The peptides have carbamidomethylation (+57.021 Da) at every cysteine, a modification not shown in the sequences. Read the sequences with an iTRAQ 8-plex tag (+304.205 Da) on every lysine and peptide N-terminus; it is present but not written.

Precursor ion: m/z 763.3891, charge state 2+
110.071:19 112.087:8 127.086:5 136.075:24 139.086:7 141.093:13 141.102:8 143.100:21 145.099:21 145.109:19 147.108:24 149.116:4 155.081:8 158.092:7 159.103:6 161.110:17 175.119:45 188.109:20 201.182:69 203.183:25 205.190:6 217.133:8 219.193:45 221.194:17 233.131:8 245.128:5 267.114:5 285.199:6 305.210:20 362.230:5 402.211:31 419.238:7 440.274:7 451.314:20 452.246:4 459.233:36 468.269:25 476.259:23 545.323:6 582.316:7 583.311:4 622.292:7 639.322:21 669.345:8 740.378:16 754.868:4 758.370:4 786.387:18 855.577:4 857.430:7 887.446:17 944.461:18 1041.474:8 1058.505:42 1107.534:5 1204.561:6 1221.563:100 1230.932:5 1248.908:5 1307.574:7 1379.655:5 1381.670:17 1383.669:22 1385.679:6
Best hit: YNSAFYGPFR 99%
PTMs: only the fixed ones
Calculated mass: 1524.7668 Da
Intensity explained: 40%
Bond coverage: 8 of 9
Protein: Delta-aminolevulinic acid dehydratase (PCOR1329_LOCUS72525, A0ABN9X1D5)
Position in protein: 430-439
Order taken from the database: P8-F9
Explained peaks: {"112.087": "immonium R-NH3", "136.075": "immonium Y", "158.092": "y1-NH3", "175.119": "y1", "305.210": "intact tag", "402.211": "y3-NH3", "419.238": "y3", "440.274": "a1", "459.233": "y4-NH3", "468.269": "b1", "476.259": "y4", "582.316": "b2", "622.292": "y5-NH3", "639.322": "y5", "669.345": "b3", "740.378": "b4", "754.868": "precursor-NH3++", "786.387": "y6", "857.430": "y7", "887.446": "b5", "944.461": "y8", "1041.474": "y9-NH3", "1058.505": "y9", "1107.534": "b7"}

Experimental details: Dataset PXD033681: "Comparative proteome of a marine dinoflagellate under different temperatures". The origin of the sample is Prorocentrum donghaiense. Recorded for this sample: material: cells; medium: K medium in filtered seawater (30 psu); itraq mix: 19, 22, 25 and 28 °C, two biological replicates each. Proteolysis: trypsin. Spectra were recorded on Q Exactive using HCD fragmentation.